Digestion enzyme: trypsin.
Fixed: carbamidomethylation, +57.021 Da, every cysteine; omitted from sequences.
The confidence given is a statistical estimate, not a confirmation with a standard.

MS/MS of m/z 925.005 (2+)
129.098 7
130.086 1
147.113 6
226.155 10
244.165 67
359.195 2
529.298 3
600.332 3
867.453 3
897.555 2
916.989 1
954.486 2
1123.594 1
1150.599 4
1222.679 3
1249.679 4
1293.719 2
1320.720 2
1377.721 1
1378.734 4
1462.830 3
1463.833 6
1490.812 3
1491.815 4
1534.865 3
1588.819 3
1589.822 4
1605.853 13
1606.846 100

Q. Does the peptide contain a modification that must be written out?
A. Modifications to report: none.

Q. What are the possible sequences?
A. RFGPYFVSPVVAGLDPK - confident, 99%

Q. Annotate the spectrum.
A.
130.086  y1-NH3+
147.113  y1+
226.155  y2-H2O+
244.165  y2+
359.195  y3+
529.298  y5+
600.332  y6+
867.453  b7+
954.486  b8+
1150.599  b10+
1249.679  b11+
1320.720  b12+
1377.721  b13+
1462.830  a14+
1490.812  b14+
1491.815  b14+ M+1
1588.819  b15-NH3+
1589.822  b15-NH3+ M+1
1605.853  b15+

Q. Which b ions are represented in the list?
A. b7, b8, b10, b11, b12, b13, b14 and b15.

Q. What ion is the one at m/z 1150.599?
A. That's b10+ at m/z 1150.599, in other words the first 10 residues (RFGPYFVSPV), charge 1+.